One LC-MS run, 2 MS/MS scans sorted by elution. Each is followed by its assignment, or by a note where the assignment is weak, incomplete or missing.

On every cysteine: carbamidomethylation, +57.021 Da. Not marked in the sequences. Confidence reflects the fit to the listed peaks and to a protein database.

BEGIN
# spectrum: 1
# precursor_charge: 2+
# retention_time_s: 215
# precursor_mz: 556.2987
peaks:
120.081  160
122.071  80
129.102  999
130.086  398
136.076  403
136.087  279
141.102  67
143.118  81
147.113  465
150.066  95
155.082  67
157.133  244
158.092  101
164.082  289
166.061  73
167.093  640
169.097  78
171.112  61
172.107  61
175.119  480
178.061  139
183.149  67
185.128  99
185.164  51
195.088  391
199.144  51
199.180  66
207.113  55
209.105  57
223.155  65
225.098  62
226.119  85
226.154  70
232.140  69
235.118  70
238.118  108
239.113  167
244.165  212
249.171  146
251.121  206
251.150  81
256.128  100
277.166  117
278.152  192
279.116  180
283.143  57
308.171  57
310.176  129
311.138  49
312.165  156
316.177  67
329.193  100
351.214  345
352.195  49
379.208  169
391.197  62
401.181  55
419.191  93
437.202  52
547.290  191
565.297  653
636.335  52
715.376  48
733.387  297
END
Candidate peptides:
1. ALGHPAPGTYK (95%)
Intensity explained: 44%
Peak annotations: y1 = 147.113; y2 = 310.176; y5 = 565.297; y6 = 636.335; y7 = 733.387; b2 = 185.128; b4 = 379.208; y1-18 = 129.102; y1-17 = 130.086; y7-18 = 715.376; a2 = 157.133; a4 = 351.214; int. APG = 226.119; int. PGT-18 = 238.118; int. PGT = 256.128; int. LGH = 308.171; int. PGTY = 419.191; imm Y = 136.076

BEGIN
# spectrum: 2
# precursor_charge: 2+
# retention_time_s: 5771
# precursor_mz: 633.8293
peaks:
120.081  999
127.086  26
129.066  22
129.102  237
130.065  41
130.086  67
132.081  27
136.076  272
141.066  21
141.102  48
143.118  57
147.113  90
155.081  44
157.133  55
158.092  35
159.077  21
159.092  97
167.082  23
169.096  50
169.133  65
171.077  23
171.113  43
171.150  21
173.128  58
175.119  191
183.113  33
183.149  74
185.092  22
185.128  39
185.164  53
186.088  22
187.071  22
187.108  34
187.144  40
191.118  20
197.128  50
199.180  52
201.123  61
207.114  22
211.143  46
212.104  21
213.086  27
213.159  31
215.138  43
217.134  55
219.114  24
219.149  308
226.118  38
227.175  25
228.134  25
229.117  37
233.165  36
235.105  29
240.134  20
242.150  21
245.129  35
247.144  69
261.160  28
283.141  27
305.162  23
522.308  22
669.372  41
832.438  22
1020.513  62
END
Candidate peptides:
1. FVSTYFSLFR (80%)
Peak annotations: y1 = 175.119; y4 = 522.308; y5 = 669.372; y6 = 832.438; y8 = 1020.513; b2 = 247.144; y1-17 = 158.092; y2-17 = 305.162; a2 = 219.149; int. VS-18 = 169.096; int. SL-28 = 173.128; int. SL-18 = 183.113; int. VS = 187.108; int. SL = 201.123; int. LF-28 = 233.165; int. LF = 261.160; imm F = 120.081; imm Y = 136.076

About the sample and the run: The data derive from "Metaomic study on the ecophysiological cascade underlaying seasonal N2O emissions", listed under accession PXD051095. Recorded for this sample: organism: wastewater treatment plant microbial community; extract: total protein, tryptic peptides. Protease used: trypsin. Measured on Q Exactive Plus (HCD).